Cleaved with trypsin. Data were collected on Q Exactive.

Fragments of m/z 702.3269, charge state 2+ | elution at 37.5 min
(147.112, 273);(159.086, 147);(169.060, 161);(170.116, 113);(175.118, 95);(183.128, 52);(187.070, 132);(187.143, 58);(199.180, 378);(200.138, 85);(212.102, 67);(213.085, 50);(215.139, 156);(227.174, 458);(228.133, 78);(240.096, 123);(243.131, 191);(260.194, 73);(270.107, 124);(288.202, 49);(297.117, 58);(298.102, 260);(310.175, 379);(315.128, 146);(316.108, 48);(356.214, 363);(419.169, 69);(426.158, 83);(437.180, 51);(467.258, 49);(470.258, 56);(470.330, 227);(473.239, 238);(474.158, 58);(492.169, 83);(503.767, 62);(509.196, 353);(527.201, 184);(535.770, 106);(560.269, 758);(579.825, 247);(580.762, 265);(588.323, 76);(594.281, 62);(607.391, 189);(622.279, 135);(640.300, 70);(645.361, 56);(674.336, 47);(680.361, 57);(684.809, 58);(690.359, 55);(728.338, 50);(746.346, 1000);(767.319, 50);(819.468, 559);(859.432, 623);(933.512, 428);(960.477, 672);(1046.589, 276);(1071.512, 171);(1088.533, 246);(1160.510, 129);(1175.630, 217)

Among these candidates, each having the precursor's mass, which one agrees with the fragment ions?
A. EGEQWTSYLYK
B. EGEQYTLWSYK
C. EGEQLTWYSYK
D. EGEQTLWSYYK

D.

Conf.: very strong
Fragment matches: 147.11: y1, 169.06: b2-H2O, 187.07: b2, 187.14: internal TL-CO, 215.14: internal TL, 297.12: internal GEQ-H2O, 298.10: b3-H2O, 310.18: y2, 315.13: internal GEQ, 316.11: b3, 419.17: internal WSY-H2O, 426.16: b4-H2O, 437.18: internal WSY, 473.24: y3, 535.77: y8-H2O^2, 560.27: y4, 728.34: y5-H2O, 746.35: y5, 859.43: y6, 960.48: y7, 1071.51: y8-NH3, 1088.53: y8
Apparently also in the isolation window: ILEINPDHPIIK (2+), giving 227.17: b2, 260.19: y2, 356.21: b3, 470.33: y4, 607.39: y5, 819.47: y7, 933.51: y8, 1046.59: y9, 1175.63: y10